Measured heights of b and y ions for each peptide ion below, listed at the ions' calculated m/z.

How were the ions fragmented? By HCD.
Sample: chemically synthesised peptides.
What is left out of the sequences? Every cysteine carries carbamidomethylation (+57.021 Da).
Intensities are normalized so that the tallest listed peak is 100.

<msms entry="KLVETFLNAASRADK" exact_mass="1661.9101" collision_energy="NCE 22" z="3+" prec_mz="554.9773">
<mass>147.113 242.186 324.177 341.255 359.696 416.252 416.717 473.274 508.792 546.793 571.345 576.310 597.317 647.347 661.839 701.396 711.373 718.413 758.910 767.915 831.497 832.427 945.540</mass>
<abundance>13 13 6 6 10 3 19 16 13 6 3 13 16 19 23 3 84 26 23 100 10 13 6</abundance>
<label>"y1" "b2" "y6^2" "b3" "y7^2" "b7^2" "y8^2" "b8^2" "b9^2" "y10^2" "b5" "y5" "y11^2" "y6" "y12^2" "b13^2" "y13^2" "b6" "b14^2" "y14^2" "b7" "y8" "b8"</label>
</msms>

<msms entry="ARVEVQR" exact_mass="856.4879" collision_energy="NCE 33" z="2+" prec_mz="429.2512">
<mass>175.119 228.146 303.178 393.733 402.246 456.257 531.289 555.325 630.357 683.383</mass>
<abundance>100 9 9 9 27 41 32 32 59 27</abundance>
<label>"y1" "b2" "y2" "y6^2" "y3" "b4" "y4" "b5" "y5" "b6"</label>
</msms>

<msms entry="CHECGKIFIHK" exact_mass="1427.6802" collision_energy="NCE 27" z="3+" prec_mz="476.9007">
<mass>147.113 284.172 298.097 329.208 386.647 397.256 421.766 427.139 443.189 501.781 516.723 544.324 566.303 573.265 587.170 634.832 641.795 644.192 657.408 772.286 1032.439 1145.523</mass>
<abundance>65 35 74 22 26 13 4 26 30 17 22 65 57 17 13 35 100 39 52 30 4 9</abundance>
<label>"y1" "y2" "b2" "y5^2" "b6^2" "y3" "y7^2" "b3" "b7^2" "y8^2" "b8^2" "y4" "y9^2" "b9^2" "b4" "y10^2" "b10^2" "b5" "y5" "b6" "b8" "b9"</label>
</msms>

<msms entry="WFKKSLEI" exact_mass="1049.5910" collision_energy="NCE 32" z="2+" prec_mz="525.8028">
<mass>132.102 261.145 334.155 359.229 432.763 460.255 589.356 590.345 677.377 717.451 790.461 864.519 919.504</mass>
<abundance>65 20 17 8 20 13 36 16 7 100 18 77 27</abundance>
<label>"y1" "y2" "b2" "y6^2" "y7^2" "b7^2" "y5" "b4" "b5" "y6" "b6" "y7" "b7"</label>
</msms>

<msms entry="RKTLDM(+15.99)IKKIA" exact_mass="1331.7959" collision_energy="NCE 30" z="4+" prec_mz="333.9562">
<mass>143.105 193.629 203.139 250.171 285.203 286.710 307.685 331.234 360.228 377.562 386.251 417.741 459.329 474.283 499.335 572.413 614.362 761.397 874.482</mass>
<abundance>12 10 12 8 100 7 17 26 15 14 19 36 26 26 10 11 22 9 10</abundance>
<label>"b2^2" "b3^2" "y2" "b4^2" "b2" "y5^2" "b5^2" "y3" "y6^2" "b9^3" "b3" "y7^2" "y4" "y8^2" "b4" "y5" "b5" "b6" "b7"</label>
</msms>

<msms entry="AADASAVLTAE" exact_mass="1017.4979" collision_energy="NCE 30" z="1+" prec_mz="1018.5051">
<mass>258.108 320.145 329.146 416.178 487.215 586.283 699.367 800.415</mass>
<abundance>26 11 23 33 100 77 13 11</abundance>
<label>"b3" "y3" "b4" "b5" "b6" "b7" "b8" "b9"</label>
</msms>

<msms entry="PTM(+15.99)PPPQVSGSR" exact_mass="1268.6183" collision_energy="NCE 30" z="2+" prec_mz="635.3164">
<mass>175.119 199.108 346.143 365.696 406.204 414.222 443.196 462.749 505.273 536.266 540.249 586.790 730.384 827.437 924.490 1071.525 1172.573</mass>
<abundance>1 5 22 2 2 14 2 42 1 13 1 1 7 19 100 4 2</abundance>
<label>"y1" "b2" "b3" "y7^2" "y4" "y8^2" "b4" "y9^2" "y5" "y10^2" "b5" "y11^2" "y7" "y8" "y9" "y10" "y11"</label>
</msms>

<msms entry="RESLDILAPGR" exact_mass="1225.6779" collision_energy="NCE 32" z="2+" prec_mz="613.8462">
<mass>175.119 286.151 329.193 373.183 400.230 414.235 486.267 513.314 601.294 626.398 741.425 827.462 854.509 898.499 941.541 1052.573 1070.584</mass>
<abundance>40 5 23 27 12 2 5 8 97 100 9 14 6 43 14 13 19</abundance>
<label>"y1" "b2" "y3" "b3" "y4" "b7^2" "b4" "y5" "b5" "y6" "y7" "b7" "y8" "b8" "y9" "b10" "y10"</label>
</msms>

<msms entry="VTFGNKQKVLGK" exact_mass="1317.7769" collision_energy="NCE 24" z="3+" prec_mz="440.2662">
<mass>201.123 204.134 317.218 416.287 457.793 486.303 559.838 610.362 672.440</mass>
<abundance>15 3 2 2 1 14 100 68 1</abundance>
<label>"b2" "y2" "y3" "y4" "y8^2" "y9^2" "y10^2" "y11^2" "y6"</label>
</msms>